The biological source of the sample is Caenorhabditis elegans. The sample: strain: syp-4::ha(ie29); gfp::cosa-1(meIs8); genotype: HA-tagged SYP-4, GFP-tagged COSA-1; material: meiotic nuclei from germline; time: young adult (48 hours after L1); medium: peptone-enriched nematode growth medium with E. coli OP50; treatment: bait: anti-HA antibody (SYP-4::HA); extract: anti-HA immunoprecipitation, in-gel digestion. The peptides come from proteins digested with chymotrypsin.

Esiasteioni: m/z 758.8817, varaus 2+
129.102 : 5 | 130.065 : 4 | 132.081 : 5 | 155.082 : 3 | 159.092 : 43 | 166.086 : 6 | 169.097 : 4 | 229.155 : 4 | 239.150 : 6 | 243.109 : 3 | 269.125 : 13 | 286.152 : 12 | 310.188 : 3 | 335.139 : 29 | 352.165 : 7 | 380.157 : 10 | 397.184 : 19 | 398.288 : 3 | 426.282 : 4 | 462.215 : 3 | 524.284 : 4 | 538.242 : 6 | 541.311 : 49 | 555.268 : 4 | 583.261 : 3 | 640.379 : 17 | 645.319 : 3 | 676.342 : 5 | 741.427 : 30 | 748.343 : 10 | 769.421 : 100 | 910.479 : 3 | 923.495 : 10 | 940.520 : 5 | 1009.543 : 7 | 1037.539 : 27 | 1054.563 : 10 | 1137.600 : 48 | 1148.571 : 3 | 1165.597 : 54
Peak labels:
* 166.086 = y1 +F
* 352.165 = y2 +W
* 748.343 = y6
* 426.282 = b4
* 541.311 = b5 +D
* 640.379 = b6 +V
* 769.421 = b7 +E
* 923.495 = b9 +PG
* 1037.539 = b10 +N
* 1165.597 = b11 +Q
* 676.342 = b12 2+ +W
* 462.215 = y3-H2O
* 239.150 = b2-NH3
* 310.188 = b3-NH3
* 524.284 = b5-NH3
* 1148.571 = b11-NH3
* 398.288 = a4
* 741.427 = a7
* 1009.543 = a10
* 1137.600 = a11
* 155.082 = internal PG
* 243.109 = internal NQ
* 269.125 = internal PGN
* 397.184 = internal PGNQ
* 583.261 = internal PGNQW
* 159.092 = W immonium
Hits:
1. VRAVDVEPGNQWF (prob. 0.99)
Mods: none | Elemental formula: C69H101N19O20 | Calculated monoisotopic mass: 1515.7470 Da | Error: +1.2 ppm | Bonds covered: 8 of 12 | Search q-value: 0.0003 | Protein: Pleiotropic regulator 1 (plrg-1, G5EEL2) | Position in protein: 187-199 | Precursor neutral mass: 1515.749 Da